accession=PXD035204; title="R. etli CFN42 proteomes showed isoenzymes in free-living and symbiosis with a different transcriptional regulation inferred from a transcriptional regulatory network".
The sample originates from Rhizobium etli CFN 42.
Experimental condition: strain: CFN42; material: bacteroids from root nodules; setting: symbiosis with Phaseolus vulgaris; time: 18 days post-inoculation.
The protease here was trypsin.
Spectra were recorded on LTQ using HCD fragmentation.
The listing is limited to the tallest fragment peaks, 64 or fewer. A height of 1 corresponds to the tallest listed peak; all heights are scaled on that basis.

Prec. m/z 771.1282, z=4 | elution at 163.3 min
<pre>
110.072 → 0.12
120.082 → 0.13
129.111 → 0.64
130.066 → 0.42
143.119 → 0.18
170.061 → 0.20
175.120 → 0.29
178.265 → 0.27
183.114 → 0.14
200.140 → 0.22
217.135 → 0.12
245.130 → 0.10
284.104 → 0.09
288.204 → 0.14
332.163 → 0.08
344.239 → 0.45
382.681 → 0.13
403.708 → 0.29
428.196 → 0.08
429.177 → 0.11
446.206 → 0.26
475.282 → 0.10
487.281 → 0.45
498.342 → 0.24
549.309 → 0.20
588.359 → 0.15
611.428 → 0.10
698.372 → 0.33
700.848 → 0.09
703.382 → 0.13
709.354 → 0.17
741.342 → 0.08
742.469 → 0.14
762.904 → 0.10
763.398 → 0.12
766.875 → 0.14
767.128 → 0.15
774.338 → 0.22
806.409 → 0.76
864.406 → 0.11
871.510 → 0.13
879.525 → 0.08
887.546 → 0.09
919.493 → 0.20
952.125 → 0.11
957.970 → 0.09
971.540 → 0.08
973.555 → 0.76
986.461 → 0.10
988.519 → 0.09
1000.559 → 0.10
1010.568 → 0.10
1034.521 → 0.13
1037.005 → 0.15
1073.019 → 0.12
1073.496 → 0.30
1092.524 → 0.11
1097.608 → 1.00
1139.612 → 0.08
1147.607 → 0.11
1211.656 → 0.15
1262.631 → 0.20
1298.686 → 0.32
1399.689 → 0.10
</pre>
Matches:
  QVGLC(cam)HSVQGTAMELAHDLDIPYEEIR [90%]
PTMs: carbamidomethylation on C5
Elemental formula: C132H209N37O44S2
Precursor error: +4.6 ppm
Matched intensity: 31%
Bonds covered: 12 of 26
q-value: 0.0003
Protein: Alpha-galactosidase (Melibiase) protein (agaL2, Q2K086)
Protein positions: 169-195
Protein's organism: Rhizobium etli
Stretches of unproven order: Q1-V2, G3-Q9, G10-T11, A12-A16, Y23-E25
Peak assignments:
Imm-H 110.072
y1+ 175.120
a2+ 200.140
y2+ 288.204
b7-H2O++ 382.681
y6++ 403.708
y5+ 709.354
p-NH3++++ 766.875
p-NH3++++ isotope 767.128
y6+ 806.409
b8-NH3+ 864.406
y7+ 919.493
y25+++ 952.125
y16++ 957.970
y8+ 1034.521
y18++ 1037.005
b20-NH3++ 1073.496
y19-NH3++ 1092.524
y9+ 1147.607
y10+ 1262.631
y11+ 1399.689